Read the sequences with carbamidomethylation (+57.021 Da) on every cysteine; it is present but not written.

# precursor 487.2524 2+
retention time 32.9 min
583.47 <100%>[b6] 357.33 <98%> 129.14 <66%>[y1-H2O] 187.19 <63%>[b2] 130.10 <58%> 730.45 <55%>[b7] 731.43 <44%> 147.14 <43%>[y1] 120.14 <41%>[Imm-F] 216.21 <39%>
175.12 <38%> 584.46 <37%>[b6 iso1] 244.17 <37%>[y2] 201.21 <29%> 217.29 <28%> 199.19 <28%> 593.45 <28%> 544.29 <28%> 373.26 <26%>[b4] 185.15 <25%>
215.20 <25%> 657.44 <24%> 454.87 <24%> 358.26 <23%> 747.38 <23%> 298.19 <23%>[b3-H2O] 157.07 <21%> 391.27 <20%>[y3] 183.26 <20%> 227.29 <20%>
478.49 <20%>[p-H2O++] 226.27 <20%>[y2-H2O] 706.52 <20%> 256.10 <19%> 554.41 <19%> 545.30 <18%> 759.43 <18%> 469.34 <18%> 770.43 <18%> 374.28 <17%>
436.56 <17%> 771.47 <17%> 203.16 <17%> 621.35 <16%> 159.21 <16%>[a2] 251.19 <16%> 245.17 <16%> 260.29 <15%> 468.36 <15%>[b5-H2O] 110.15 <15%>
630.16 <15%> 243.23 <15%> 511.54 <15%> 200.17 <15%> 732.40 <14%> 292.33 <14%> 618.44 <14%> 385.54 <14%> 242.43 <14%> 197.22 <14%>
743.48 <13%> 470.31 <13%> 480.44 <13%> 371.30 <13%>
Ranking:
  EGEGLPFPK [0.95]
Matched intensity: 35% | Bonds covered: 5 of 8 | Measured neutral mass: 972.490 Da

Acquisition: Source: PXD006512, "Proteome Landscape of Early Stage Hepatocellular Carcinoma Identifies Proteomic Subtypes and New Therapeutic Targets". Source species: Homo sapiens. Enzyme: trypsin. Instrument: Orbitrap Fusion (fragmentation by HCD). Fragments were measured at unit resolution, so match them within 0.5 m/z.